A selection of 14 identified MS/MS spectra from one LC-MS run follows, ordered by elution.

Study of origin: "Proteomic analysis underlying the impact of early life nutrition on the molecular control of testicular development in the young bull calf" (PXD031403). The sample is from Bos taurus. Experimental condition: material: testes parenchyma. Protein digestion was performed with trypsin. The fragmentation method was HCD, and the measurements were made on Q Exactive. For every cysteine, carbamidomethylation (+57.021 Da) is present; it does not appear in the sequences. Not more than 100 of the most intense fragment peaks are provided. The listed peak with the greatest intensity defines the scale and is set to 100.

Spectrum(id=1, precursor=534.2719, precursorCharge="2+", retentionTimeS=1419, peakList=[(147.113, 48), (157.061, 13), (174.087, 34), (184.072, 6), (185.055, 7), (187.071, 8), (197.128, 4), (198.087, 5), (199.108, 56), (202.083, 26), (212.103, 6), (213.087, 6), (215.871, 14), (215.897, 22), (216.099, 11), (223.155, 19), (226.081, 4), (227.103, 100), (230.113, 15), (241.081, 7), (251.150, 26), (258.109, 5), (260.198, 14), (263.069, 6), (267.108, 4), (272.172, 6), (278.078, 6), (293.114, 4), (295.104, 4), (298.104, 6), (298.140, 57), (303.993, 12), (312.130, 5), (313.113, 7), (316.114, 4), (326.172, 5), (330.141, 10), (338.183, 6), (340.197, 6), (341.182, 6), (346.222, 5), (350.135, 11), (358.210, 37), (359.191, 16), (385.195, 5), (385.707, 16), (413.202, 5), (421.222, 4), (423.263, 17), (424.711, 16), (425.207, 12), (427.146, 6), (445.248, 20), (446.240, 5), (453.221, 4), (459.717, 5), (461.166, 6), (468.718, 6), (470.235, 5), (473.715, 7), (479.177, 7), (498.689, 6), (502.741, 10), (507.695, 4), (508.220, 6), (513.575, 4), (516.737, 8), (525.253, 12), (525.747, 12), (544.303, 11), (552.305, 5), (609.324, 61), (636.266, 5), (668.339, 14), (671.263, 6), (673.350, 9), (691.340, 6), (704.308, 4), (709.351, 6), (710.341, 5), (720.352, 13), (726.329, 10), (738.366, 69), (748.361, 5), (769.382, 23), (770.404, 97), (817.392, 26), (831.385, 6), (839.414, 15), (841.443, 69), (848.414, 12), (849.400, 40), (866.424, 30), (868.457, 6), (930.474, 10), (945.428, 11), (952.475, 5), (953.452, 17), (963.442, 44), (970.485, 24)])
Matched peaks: b2 227.103, y7 770.404, y8 841.443, b3 298.140, a2 199.108, y1 147.113, y3 358.210, y9 970.485, y9-NH3 953.452, y7^2 385.707, y5 544.303, y6 673.350, y3-NH3 341.182, y3-H2O 340.197, int PEVS 413.202, int PEV 326.172, b7 710.341, y9-H2O 952.475, y8^2 421.222
Best hit: PEAPEVSPNK (confidence 0.90)
Intensity explained: 37%
Backbone bonds with an ion: 7 of 9
Residues whose order the peaks leave open: V6-S7, P8-N9
Probably co-isolated: NSQEGEYIK, charge 2, m/z 534.25; its peaks: b2 202.083, y2 260.198, b3 330.141, y3 423.263, y4 552.305, y5 609.324, y6 738.366, y7 866.424

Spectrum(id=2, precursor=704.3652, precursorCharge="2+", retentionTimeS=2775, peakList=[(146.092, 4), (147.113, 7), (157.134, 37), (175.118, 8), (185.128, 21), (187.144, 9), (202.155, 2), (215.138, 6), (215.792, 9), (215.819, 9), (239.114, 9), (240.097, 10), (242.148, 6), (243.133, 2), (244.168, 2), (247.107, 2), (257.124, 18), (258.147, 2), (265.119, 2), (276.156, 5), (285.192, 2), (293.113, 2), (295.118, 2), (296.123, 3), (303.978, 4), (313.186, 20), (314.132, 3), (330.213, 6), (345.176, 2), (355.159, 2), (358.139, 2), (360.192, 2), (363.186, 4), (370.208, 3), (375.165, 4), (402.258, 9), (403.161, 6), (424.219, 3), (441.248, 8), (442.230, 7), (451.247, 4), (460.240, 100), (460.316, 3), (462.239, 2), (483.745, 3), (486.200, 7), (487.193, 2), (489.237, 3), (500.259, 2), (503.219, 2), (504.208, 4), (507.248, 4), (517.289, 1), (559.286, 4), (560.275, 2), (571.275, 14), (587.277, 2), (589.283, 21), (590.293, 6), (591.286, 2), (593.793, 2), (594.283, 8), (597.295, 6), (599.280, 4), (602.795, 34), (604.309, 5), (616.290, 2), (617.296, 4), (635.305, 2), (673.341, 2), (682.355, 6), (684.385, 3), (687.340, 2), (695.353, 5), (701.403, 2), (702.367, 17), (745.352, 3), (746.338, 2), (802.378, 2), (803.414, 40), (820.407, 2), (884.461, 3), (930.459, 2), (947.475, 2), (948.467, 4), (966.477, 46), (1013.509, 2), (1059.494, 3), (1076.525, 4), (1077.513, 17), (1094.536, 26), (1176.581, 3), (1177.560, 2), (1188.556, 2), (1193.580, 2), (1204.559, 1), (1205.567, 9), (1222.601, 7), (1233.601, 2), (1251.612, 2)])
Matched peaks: y4 460.240, y8 966.477, y7 803.414, a2 157.134, y10-H2O^2 602.795, y9 1094.536, y5 589.283, b2 185.128, b3 313.186, int QQ 257.124, y6 702.367, y9-NH3 1077.513, y5-H2O 571.275, y10-NH3 1205.567, int TL-CO 187.144, b4 441.248, y1 147.113, y4-H2O 442.230, y10 1222.601, int LQ 242.148, int TL 215.138, prec-NH3^2 695.353, y2 276.156, b5 604.309, y3 363.186, y9-H2O 1076.525, y8-H2O 948.467, int YTLE 507.248, b4-NH3 424.219, int EPS 314.132, int EPS-H2O 296.123, int LQQ 370.208, y8^2 483.745, int YT 265.119, int LE 243.133, y3-H2O 345.176, int YT-H2O 247.107, b6-H2O 687.340, b8 947.475, b8-NH3 930.459, y2-H2O 258.147, a3 285.192, b5-NH3 587.277
Best hit: ALQQYTLEPSEK selected as M+1 (confidence 0.90)
Intensity explained: 72%
Backbone bonds with an ion: 10 of 11
Residues whose order the peaks leave open: A1-L2

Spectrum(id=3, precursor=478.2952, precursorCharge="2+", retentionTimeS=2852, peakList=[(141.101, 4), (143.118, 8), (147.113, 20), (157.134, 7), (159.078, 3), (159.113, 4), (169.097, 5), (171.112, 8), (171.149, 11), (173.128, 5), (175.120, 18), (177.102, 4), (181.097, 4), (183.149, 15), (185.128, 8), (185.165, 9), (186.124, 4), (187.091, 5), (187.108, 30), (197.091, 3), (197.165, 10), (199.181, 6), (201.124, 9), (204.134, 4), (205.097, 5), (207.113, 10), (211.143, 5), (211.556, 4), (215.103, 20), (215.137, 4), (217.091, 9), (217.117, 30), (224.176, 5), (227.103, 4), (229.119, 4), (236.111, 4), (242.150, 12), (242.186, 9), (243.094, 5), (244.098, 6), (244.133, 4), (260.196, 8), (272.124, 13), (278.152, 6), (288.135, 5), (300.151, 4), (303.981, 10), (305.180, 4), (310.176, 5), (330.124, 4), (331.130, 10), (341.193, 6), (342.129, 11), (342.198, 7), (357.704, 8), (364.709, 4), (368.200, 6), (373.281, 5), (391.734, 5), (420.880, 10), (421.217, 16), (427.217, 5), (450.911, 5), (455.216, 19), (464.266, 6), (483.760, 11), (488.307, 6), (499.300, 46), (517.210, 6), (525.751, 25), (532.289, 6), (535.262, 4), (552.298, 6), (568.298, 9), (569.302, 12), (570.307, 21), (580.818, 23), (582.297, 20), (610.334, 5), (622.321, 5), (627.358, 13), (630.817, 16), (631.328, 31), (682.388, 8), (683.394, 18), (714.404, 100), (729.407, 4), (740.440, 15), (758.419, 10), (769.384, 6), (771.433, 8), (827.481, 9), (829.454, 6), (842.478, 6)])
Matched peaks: y6 714.404, y1 147.113, b2 242.186, y7 827.481, y2 260.196, y6^2 357.704, y4 488.307, b2-H2O 224.176, y3 373.281
Best hit: KIPEDILK (confidence 0.99)
Intensity explained: 17%
Backbone bonds with an ion: 6 of 7
Organism: Bos taurus
Residues whose order the peaks leave open: P3-E4

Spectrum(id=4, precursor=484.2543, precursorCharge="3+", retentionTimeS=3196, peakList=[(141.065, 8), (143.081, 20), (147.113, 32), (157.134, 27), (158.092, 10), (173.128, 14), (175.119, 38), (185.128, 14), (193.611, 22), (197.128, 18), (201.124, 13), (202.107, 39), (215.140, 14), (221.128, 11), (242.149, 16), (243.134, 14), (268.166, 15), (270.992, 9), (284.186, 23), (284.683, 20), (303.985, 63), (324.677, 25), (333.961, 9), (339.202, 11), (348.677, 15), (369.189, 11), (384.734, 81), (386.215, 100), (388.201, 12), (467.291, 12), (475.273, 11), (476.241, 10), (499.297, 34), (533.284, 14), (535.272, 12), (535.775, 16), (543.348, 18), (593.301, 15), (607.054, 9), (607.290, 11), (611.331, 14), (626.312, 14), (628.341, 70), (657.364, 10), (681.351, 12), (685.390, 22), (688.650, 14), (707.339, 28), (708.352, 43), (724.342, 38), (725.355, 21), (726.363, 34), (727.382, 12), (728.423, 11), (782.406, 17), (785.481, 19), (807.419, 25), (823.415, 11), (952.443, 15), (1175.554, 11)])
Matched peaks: y3 386.215, y5 628.341, y1 175.119, b6 724.342, y4 499.297, y3^2 193.611, b8 952.443, b5 593.301, b9^2 533.284, y3-NH3 369.189, b7 823.415, y1-NH3 158.092
Best hit: LLHDNMVEIPNR (confidence 0.99)
Intensity explained: 29%
Backbone bonds with an ion: 6 of 11
Organism: Bos taurus
Residues whose order the peaks leave open: L1-N5, P10-N11

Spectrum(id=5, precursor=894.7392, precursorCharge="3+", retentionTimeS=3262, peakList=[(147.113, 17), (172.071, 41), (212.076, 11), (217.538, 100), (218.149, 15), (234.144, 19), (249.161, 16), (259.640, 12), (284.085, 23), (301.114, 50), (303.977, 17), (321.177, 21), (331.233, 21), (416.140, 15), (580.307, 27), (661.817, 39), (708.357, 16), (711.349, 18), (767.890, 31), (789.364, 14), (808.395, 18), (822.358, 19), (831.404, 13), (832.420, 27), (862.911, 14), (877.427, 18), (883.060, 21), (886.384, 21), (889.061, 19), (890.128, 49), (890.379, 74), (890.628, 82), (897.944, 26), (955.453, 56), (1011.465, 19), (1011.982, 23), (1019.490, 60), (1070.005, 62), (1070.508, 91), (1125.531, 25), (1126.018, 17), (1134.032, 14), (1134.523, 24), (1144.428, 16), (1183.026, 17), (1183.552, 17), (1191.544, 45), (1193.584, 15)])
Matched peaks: y19^2 M+1 1070.508, y19^2 1070.005, y18^2 1019.490, y17^2 955.453, b3 301.114, y21^2 1191.544, b2 172.071, y12^2 661.817, y14^2 767.890, y5 580.307, y15^2 832.420, y16^2 897.944, y20-NH3^2 1125.531, b3-NH3 284.085, prec-NH3^3 889.061, y8-NH3 822.358, y13^2 711.349, y1 147.113, y21-NH3^2 1183.026, b4 416.140, y11 1193.584, y20^2 1134.032
Best hit: NGEDQTQDMELVETRPSGDGTFQK (confidence 0.99)
Intensity explained: 52%
Backbone bonds with an ion: 14 of 23
Residues whose order the peaks leave open: N1-G2, T14-D19, G20-Q23

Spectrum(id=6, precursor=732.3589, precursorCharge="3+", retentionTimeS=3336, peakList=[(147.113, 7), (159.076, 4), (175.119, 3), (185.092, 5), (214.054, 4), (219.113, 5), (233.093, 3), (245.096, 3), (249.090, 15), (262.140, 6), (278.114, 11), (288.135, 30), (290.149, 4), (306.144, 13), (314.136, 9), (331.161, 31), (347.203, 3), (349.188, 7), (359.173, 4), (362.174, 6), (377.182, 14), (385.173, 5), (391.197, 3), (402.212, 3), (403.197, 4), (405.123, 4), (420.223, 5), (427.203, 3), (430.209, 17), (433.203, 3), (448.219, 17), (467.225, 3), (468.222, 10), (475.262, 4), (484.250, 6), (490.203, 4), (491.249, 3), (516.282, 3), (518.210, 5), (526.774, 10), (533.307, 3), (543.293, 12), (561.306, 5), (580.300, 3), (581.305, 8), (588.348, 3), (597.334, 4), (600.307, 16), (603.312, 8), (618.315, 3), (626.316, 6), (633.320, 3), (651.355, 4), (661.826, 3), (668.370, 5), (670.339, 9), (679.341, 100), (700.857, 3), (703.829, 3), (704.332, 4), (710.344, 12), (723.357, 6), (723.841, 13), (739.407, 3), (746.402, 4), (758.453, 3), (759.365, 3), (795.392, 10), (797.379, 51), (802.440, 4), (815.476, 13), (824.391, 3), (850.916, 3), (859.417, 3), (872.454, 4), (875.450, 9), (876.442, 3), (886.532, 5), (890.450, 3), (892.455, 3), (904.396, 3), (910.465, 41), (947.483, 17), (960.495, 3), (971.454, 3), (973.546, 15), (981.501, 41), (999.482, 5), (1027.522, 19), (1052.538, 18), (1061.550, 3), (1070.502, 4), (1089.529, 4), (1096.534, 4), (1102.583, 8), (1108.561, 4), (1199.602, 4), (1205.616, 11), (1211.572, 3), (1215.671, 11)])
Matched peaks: y11 1205.616, b2 278.114, y15^2 795.392, y11^2 603.312, y1 147.113, y10 1108.561, y16^2 859.417, y16-NH3^2 850.916, b3 391.197
Best hit: YNLSQPSEAPPLAVHDEAEK (confidence 0.90)
Intensity explained: 7%
Backbone bonds with an ion: 7 of 19
Organism: Bos taurus
Residues whose order the peaks leave open: Y1-N2, P6-A9, P11-E19
Probably co-isolated: TM(+15.99)LESAGGLIQTAR, charge 2, m/z 732.38; its peaks: y1 175.119, b2 249.090, y3 347.203, b3 362.174, y4 475.262, y5 588.348, y7 758.453, y8 815.476, y10 973.546, y11 1102.583, y12 1215.671

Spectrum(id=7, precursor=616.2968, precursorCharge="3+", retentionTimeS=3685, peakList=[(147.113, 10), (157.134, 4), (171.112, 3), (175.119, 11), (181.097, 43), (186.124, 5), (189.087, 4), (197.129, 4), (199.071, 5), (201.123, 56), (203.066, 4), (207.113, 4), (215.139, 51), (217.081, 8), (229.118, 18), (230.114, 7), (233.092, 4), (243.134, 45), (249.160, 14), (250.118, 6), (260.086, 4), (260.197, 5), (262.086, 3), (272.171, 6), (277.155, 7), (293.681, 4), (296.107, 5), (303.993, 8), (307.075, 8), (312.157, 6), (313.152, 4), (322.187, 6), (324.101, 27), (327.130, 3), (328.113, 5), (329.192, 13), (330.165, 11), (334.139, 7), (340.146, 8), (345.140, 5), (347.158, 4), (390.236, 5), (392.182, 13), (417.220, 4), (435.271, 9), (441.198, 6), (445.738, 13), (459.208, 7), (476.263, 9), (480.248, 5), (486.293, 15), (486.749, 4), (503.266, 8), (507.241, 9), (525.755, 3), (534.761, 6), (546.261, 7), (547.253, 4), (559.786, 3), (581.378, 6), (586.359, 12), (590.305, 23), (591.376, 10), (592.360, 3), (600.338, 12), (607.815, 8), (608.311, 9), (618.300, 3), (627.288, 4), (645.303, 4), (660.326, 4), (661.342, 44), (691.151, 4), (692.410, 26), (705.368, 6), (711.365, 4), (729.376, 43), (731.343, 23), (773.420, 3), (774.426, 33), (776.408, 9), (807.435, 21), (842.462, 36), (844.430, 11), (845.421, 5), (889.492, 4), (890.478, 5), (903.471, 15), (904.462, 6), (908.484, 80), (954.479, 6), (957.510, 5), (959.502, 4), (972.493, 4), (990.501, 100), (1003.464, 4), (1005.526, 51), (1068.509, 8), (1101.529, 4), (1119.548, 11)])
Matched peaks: y6 731.343, y1 175.119, y7 844.430, y4 546.261, y8 957.510, b3 260.086, b10 1003.464, y3 417.220, b2 203.066
Best hit: SDGVSDTEVLLNAENQR (confidence 0.90)
Intensity explained: 6%
Backbone bonds with an ion: 8 of 16
Organism: Bos taurus
Residues whose order the peaks leave open: S1-D2, V4-V9, N12-A13, N15-Q16

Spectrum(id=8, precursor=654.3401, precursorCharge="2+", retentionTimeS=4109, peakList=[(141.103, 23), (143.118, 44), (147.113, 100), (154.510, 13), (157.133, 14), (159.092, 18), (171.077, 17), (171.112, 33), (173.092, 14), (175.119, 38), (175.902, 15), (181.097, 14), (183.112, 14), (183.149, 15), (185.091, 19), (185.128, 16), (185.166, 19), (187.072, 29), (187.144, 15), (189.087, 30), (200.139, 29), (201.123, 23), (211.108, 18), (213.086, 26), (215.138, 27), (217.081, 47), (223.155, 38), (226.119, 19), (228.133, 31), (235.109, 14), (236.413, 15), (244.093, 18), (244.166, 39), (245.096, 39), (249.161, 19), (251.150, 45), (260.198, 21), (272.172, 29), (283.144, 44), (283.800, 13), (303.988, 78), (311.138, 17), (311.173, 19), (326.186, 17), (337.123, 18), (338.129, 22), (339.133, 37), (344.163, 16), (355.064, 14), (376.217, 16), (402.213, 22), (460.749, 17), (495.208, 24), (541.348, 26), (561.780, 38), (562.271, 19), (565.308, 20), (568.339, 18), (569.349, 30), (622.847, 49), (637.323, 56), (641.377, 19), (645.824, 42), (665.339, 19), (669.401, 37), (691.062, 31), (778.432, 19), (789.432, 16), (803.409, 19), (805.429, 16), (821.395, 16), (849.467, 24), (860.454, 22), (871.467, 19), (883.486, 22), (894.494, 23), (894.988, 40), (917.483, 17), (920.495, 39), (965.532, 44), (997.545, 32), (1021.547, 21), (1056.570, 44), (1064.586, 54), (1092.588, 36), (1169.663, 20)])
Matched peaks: a2 283.144, prec-NH3^2 645.824, y1 175.119, y6 669.401, y9 997.545, y2 272.172, y5 541.348, y8 883.486, b2 311.138
Best hit: FYNDVQGLVPR (confidence 0.90)
Intensity explained: 12%
Backbone bonds with an ion: 6 of 10
Organism: Bos taurus
Residues whose order the peaks leave open: F1-Y2, D4-V5, G7-V9

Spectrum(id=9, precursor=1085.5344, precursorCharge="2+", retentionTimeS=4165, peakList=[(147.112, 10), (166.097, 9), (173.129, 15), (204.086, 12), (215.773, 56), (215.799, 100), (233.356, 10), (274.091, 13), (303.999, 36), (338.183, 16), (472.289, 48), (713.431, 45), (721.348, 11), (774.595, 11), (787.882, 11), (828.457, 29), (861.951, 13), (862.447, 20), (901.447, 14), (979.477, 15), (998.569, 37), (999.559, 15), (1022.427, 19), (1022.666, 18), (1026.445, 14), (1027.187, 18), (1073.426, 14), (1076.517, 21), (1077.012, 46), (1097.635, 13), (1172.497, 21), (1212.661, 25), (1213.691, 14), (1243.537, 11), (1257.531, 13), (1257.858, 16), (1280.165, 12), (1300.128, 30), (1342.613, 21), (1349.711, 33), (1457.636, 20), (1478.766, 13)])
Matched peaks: y4 472.289, prec-NH3^2 1077.012, y6 713.431, y9 998.569, y12 1349.711, y7 828.457, y11 1212.661, prec-H2O^2 1076.517, b11 1172.497, b13 1342.613, y16^2 M+1 862.447, b14 1457.636, b10 1073.426, y10 1097.635, y16^2 861.951, b12 1243.537
Best hit: SCSLSSAQHDVAVDLQPLSR (confidence 0.90)
Intensity explained: 44%
Backbone bonds with an ion: 9 of 19
Organism: Bos taurus
Residues whose order the peaks leave open: S1-L4, S5-Q8, L15-Q16, P17-R20

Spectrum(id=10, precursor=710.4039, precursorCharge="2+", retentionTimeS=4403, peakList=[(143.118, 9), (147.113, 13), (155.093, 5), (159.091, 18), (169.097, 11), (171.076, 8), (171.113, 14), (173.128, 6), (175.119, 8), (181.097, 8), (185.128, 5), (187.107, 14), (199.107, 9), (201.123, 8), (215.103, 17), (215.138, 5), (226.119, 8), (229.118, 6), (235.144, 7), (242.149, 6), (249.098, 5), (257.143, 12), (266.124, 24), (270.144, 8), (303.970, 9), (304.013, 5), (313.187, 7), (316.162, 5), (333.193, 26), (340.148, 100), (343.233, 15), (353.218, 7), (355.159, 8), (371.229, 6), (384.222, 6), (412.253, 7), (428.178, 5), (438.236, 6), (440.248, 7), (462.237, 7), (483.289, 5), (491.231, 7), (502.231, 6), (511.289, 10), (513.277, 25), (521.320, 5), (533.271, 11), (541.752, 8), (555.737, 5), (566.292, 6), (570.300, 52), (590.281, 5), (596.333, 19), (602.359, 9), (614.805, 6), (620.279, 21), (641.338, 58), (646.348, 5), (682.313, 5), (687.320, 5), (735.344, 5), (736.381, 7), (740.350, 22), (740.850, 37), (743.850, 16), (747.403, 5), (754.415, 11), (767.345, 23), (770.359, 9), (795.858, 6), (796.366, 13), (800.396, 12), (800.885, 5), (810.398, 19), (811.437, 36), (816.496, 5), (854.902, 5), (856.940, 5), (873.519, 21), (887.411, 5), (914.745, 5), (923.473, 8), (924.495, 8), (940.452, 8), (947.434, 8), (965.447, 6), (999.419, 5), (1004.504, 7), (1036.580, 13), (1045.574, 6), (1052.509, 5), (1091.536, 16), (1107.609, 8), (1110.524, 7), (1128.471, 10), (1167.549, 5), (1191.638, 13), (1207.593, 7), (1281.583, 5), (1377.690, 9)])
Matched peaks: y9 873.519, y10 1036.580, y6 602.359, y11 1107.609, y1 175.119, b3 313.187, b4 384.222, y8 816.496, b2 185.128
Best hit: LAQAYGTLSGLVAR (confidence 0.90)
Intensity explained: 7%
Backbone bonds with an ion: 7 of 13
Organism: Bos taurus
Residues whose order the peaks leave open: L1-A2, T7-L8, S9-A13
Probably co-isolated: HQPQEFPTYVEPTNDEICEAFRK, charge 4, m/z 709.58; its peaks: y1 147.113, b2 266.124, y4 521.320, b5 620.279, b6 767.345, y6 810.398, y7 923.473, b8 965.447, y9 1167.549, y10 1281.583

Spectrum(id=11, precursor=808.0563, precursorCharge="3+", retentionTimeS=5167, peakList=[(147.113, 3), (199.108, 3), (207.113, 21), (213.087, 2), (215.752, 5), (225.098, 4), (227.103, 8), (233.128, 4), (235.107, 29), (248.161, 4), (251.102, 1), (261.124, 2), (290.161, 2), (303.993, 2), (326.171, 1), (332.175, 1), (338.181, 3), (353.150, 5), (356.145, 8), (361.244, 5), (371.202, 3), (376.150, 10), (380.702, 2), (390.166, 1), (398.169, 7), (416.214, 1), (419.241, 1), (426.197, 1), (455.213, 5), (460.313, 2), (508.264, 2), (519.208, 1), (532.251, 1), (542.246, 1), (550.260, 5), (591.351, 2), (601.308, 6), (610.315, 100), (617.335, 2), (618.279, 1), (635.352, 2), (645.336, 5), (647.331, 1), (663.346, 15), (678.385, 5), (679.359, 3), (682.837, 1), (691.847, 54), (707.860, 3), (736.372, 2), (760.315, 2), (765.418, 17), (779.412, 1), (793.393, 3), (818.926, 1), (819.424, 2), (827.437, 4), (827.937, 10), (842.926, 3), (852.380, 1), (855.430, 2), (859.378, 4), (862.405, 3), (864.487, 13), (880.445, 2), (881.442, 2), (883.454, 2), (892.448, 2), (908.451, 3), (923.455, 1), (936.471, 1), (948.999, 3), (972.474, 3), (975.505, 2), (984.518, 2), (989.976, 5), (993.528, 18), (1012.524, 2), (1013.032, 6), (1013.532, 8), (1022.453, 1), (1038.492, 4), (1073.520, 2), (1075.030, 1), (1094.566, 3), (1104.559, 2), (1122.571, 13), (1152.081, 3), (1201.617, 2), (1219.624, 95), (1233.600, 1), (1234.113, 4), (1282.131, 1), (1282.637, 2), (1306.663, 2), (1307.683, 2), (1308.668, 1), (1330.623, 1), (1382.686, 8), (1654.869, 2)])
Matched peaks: y17^2 989.976, y15^2 842.926, y12^2 707.860, y16^2 908.451, y14^2 793.393, y13^2 736.372, y8 936.471, y19^2 1075.030, y3 419.241, b5-H2O 426.197
Best hit: GSEGLYMVNGPPHFTESTVFPR (confidence 0.90)
Intensity explained: 4%
Backbone bonds with an ion: 9 of 21
Organism: Bos taurus
Residues whose order the peaks leave open: G1-E3, G4-L5, P11-F14, T15-V19, F20-R22
Probably co-isolated: SFYPEEVSSMVLTK, charge 2, m/z 808.90; its peaks: y1 147.113, b2 235.107, y2 248.161, y3 361.244, b3 398.169, y4 460.313, y5 591.351, y6 678.385, y7 765.418, b7 852.380, y8 864.487, y9 993.528, y10 1122.571, y11 1219.624, y12 1382.686

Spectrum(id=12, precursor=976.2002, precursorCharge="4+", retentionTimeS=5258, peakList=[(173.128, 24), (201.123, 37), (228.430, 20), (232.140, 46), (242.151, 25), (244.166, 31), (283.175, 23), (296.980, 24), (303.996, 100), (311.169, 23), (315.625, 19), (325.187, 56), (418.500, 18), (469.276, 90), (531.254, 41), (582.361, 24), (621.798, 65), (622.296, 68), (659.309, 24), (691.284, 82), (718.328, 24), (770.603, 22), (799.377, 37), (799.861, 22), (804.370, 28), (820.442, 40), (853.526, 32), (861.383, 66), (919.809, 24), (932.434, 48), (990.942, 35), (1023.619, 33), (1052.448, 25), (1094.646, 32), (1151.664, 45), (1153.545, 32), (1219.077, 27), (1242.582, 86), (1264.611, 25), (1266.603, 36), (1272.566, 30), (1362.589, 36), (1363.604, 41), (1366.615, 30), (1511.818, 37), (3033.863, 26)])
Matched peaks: y13 1242.582, y6 691.284, y13^2 M+1 622.296, y8 861.383, y13^2 621.798, int PLN 325.187, y9 932.434, y2 232.140, y5 531.254, y17^2 799.377, b13 1362.589, b18^2 990.942, y7 804.370, b3 242.151
Best hit: GLAPLHWADDDGNPTEQYPLNPNGSPGGVAGICSPDGR (confidence 0.90)
Intensity explained: 41%
Backbone bonds with an ion: 11 of 37
Organism: Bos taurus
Residues whose order the peaks leave open: G1-A3, P4-N13, P14-Y18, P19-N21, P22-S25, P26-V29, S34-D36, G37-R38

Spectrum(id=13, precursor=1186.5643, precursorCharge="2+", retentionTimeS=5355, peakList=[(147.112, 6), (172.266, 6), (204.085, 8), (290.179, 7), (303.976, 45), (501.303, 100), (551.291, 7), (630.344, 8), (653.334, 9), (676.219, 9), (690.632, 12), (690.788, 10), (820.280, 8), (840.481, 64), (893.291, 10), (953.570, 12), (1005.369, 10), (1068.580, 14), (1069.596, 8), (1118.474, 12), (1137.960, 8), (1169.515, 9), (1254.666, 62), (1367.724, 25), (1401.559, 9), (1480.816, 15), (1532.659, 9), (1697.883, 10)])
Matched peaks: y5 501.303, y8 840.481, y12 1254.666, y13 1367.724, y14 1480.816, y10 1068.580, y9 953.570, b11 1118.474, b10 1005.369, b15 1532.659, b7 676.219, b14-H2O 1401.559, y6 630.344, y1 147.112
Best hit: MGDEGGESELLGEDLPLEPSVAK (confidence 0.90)
Intensity explained: 70%
Backbone bonds with an ion: 10 of 22
Organism: Bos taurus
Residues whose order the peaks leave open: M1-E7, S8-E9, G12-E13, P16-L17, P19-A22

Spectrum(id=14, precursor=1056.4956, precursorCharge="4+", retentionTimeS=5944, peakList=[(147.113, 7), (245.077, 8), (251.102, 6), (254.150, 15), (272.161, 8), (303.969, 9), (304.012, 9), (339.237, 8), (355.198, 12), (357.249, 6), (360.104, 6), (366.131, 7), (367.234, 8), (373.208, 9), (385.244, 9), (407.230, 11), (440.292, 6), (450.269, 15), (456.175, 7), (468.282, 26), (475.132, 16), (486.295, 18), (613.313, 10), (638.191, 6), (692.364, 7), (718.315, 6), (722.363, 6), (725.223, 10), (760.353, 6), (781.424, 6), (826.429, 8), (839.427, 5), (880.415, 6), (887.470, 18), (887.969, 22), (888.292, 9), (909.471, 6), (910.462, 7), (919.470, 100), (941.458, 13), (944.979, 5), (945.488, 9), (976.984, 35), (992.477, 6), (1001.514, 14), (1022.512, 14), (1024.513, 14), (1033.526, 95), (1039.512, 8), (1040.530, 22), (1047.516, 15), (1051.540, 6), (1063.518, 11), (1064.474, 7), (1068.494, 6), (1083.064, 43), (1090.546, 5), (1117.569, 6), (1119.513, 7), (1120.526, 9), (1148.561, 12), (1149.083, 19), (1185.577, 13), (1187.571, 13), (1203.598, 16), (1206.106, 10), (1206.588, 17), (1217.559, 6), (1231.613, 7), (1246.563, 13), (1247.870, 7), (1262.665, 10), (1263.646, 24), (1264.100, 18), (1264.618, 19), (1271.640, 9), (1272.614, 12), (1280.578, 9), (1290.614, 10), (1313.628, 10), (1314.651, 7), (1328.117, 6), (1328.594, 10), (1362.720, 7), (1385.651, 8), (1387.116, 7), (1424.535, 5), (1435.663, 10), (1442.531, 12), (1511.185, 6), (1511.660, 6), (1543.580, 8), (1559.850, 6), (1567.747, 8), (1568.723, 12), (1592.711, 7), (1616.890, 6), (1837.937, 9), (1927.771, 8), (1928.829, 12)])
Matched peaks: y16^2 919.470, y18^2 1033.526, y19^2 1083.064, y17^2 976.984, b5-H2O 468.282, b11 1040.530, y16-CH4SO^2 M+1 887.969, b5 486.295, y16-CH4SO^2 887.470, b12 1203.598, int DEDD 475.132, b3-H2O 254.150, y18-H2O^2 1024.513, b11-H2O 1022.512, b12-H2O 1185.577, y33^3 1246.563, b10 941.458, b15 1568.723, y20^2 1148.561, b13-H2O 1272.614, y9 1063.518, y3 407.230, y21^2 1206.106, b13 1290.614, b14-H2O 1435.663, y16^3 613.313, y17-CH4SO^2 M+1 945.488, y16 1837.937, int GTIT 373.208, b4 385.244, b18 1927.771, b3 272.161, y24^2 1385.651, b4-H2O 367.234, b9 826.429, int DE 245.077, int SYD 366.131, y6 692.364, y16-H2O^2 910.462, int PDGAD 456.175, y1 147.113, int DED 360.104, y19^3 722.363, y23^2 1328.117, int YS 251.102, a4 357.249, y17-CH4SO^2 944.979, y7 839.427
Best hit: LGTITPDGADVYSYDEDDMVLDPNLAEHLSHFGIDM(+15.99)LK (confidence 0.99)
Intensity explained: 61%
Backbone bonds with an ion: 21 of 37
Organism: Bos taurus
Residues whose order the peaks leave open: L1-T3, P6-A9, E16-D17, P23-L29, S30-H31, G33-D35, M36-L37